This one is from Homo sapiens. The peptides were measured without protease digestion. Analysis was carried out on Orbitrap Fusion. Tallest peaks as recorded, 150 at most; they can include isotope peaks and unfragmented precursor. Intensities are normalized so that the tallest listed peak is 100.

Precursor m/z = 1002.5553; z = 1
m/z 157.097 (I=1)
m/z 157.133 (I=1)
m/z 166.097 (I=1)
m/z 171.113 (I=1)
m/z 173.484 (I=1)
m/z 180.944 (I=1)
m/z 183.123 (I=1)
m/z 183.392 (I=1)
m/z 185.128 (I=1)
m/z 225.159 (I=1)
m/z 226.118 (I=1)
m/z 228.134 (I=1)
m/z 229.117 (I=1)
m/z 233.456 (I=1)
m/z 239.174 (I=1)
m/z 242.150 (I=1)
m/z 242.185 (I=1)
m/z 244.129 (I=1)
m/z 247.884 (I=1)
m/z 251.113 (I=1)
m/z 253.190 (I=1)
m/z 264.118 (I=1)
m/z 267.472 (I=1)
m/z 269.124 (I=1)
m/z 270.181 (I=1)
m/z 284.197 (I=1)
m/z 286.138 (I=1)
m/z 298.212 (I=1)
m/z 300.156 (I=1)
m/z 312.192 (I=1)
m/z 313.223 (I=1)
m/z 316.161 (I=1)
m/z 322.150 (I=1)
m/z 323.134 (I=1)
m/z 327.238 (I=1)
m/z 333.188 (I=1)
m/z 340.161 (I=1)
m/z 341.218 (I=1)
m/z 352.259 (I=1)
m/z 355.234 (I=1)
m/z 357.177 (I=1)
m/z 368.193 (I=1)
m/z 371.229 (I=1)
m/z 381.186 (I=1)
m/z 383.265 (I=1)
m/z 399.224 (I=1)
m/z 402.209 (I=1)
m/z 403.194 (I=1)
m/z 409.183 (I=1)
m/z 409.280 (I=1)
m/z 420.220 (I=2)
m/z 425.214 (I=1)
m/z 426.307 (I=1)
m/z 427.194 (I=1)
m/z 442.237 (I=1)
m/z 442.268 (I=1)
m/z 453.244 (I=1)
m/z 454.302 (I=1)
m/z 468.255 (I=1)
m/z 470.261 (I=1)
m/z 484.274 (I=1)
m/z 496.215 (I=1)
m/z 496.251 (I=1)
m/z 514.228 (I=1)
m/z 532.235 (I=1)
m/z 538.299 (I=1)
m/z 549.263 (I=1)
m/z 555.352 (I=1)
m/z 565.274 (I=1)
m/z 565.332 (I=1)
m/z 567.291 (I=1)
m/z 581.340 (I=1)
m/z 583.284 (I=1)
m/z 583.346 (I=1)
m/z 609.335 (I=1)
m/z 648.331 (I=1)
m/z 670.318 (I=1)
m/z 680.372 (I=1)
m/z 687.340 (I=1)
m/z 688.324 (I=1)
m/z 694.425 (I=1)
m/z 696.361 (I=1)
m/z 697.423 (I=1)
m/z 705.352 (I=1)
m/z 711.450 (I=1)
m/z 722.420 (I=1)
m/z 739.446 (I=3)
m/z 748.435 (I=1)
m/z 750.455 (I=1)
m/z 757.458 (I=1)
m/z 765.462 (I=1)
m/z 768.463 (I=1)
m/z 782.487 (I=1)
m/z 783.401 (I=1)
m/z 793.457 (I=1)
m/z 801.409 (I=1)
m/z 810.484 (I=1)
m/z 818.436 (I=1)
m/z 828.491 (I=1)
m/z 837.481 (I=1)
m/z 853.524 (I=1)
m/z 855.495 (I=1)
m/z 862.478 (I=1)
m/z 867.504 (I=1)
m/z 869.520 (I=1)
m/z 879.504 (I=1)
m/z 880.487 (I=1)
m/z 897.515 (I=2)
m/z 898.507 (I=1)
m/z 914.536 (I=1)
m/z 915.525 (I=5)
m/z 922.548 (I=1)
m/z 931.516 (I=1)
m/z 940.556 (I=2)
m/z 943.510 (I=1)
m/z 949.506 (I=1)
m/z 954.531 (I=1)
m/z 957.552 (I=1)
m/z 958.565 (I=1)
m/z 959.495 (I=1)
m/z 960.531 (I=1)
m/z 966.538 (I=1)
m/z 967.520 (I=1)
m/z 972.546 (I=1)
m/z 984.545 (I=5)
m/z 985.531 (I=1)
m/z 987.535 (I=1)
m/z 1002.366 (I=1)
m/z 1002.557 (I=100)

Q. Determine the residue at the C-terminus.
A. Serine, written S.

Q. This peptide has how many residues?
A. It contains 10 residues.

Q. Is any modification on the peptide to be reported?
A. No, none.

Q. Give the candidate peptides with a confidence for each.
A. ALLGVERASS
Match confidence: 0.99

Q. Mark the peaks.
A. 264.118 (y3), 420.220 (y4), 549.263 (y5), 648.331 (y6), 705.352 (y7), 818.436 (y8), 931.516 (y9), 185.128 (b2), 298.212 (b3), 355.234 (b4), 454.302 (b5), 583.346 (b6), 739.446 (b7), 810.484 (b8), 897.515 (b9), 402.209 (y4-H2O), 532.235 (y5-NH3), 687.340 (y7-H2O), 688.324 (y7-NH3), 801.409 (y8-NH3), 565.332 (b6-H2O), 722.420 (b7-NH3), 793.457 (b8-NH3), 879.504 (b9-H2O), 880.487 (b9-NH3), 157.133 (a2), 327.238 (a4), 426.307 (a5), 555.352 (a6), 711.450 (a7), 782.487 (a8), 869.520 (a9), 984.545 (prec-H2O), 985.531 (prec-NH3), 1002.557 (prec), 157.097 (GV internal), 171.113 (LG internal), 229.117 (VE internal), 270.181 (LGV internal), 284.197 (LLG internal), 286.138 (GVE internal), 383.265 (LLGV internal), 399.224 (LGVE internal), 442.237 (GVER internal)

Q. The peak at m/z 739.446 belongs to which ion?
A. m/z 739.446 corresponds to b7, i.e. the first 7 residues (ALLGVER), charge 1+.

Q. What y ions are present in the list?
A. y3, y4, y5, y6, y7, y8 and y9.

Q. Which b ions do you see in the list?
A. b2, b3, b4, b5, b6, b7, b8 and b9.